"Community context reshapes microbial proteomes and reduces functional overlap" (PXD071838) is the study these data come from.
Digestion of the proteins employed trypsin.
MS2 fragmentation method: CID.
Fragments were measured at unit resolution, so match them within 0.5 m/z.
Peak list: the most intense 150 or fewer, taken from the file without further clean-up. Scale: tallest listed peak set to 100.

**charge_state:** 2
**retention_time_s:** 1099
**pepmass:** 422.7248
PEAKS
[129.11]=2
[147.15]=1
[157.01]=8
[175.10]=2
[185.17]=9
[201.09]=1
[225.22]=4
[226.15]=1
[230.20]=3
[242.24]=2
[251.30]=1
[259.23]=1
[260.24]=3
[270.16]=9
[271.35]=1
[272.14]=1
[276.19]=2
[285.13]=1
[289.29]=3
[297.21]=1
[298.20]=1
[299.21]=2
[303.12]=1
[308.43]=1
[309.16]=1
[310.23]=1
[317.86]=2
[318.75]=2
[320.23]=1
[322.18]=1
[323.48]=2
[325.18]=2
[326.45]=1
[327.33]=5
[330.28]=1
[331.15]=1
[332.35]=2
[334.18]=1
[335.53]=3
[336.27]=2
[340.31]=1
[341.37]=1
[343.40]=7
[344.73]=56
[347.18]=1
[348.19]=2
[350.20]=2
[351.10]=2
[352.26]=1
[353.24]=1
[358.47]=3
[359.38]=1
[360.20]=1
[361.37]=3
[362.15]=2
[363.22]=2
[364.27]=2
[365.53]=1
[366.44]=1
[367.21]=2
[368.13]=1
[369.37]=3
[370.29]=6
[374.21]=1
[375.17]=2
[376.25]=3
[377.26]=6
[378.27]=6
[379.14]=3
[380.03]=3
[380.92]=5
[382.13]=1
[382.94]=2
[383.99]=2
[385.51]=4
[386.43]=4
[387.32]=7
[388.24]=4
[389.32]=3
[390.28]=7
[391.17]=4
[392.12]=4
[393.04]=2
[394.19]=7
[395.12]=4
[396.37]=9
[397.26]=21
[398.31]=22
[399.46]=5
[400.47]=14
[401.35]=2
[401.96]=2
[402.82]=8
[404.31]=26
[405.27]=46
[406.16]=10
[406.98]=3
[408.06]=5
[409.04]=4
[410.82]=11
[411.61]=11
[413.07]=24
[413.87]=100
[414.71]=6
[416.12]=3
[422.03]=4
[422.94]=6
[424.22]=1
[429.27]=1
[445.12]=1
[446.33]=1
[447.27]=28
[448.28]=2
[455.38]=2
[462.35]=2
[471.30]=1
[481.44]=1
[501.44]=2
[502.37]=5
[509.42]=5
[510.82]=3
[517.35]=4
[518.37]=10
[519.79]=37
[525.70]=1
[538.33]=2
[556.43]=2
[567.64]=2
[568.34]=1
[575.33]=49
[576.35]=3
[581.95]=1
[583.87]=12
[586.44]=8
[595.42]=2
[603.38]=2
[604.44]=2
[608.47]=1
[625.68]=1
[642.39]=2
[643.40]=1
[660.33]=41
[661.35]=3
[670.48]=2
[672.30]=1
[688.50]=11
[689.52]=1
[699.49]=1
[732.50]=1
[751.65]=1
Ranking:
#1 ALGTPEEK	95%
Matched intensity: 25%
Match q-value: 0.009
Protein match: Putative aldouronate transport system permease protein (SAMN02745229_00291, A0A1M5QE17)
Position in protein: 165-172
Residues the ladder does not order: A1-L2, E7-K8
What each peak is:
ion	m/z
y2	276.19
y3	405.27
y4	502.37
y5	603.38
y6	660.33
b2	185.17
b3	242.24
parent-H2O(2+)	413.87
y3+i	406.16
y6+i	661.35